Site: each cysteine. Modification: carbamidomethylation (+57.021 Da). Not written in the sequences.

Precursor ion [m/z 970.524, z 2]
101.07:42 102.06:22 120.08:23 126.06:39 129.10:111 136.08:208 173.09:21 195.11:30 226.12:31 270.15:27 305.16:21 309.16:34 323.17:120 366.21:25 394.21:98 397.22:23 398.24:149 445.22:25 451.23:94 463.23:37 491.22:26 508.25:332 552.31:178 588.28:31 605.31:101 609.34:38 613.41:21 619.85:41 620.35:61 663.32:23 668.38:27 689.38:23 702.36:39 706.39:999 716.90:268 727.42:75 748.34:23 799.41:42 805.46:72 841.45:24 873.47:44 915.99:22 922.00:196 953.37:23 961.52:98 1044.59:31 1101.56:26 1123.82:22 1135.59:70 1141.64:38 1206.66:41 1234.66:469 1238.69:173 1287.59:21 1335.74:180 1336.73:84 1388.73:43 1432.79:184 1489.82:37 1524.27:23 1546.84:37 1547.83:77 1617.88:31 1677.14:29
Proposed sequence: PPQAGGPPPPPAAVPGPGPGPK
Confidence in the match: high, 99%
Other candidates: n/a
Elemental formula: C90H138N24O24; Share of listed intensity explained: 84%; From protein: Splicing factor, proline- and glutamine-rich (SFPQ, P23246); Organism: Homo sapiens; Order not fixed by the main ion series: P11-A13, P17-G18, P19-K22
Fragment ions:
- imm Q, 101.07
- y1-H2O, 129.10
- b2, 195.11
- internal PQ, 226.12
- b3-H2O, 305.16
- internal GGPP, 309.16
- b3, 323.17
- a4, 366.21
- b4, 394.21
- y4, 398.24
- b5, 451.23
- internal PGPGPG, 463.23
- b6-NH3, 491.22
- b6, 508.25
- y6, 552.31
- b7-NH3, 588.28
- b7, 605.31
- y7, 609.34
- y14++, 619.85
- y14++ 13C, 620.35
- y15++, 668.38
- b8, 702.36
- y8, 706.39
- y16++, 716.90
- b9, 799.41
- y9, 805.46
- y20++, 873.47
- y21++, 922.00
- parent-H2O++, 961.52
- y12, 1044.59
- b13, 1135.59
- y13, 1141.64
- a14, 1206.66
- b14, 1234.66
- y14, 1238.69
- y15, 1335.74
- b16, 1388.73
- y16, 1432.79
- y17, 1489.82
- y18, 1546.84
- y19, 1617.88

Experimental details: Species: Homo sapiens. Conditions of this sample: strain: K562; material: nuclear fraction; extract: total protein; method: nanoLC-MS/MS Q Exactive Plus, data-dependent. Peptide fragmentation: HCD.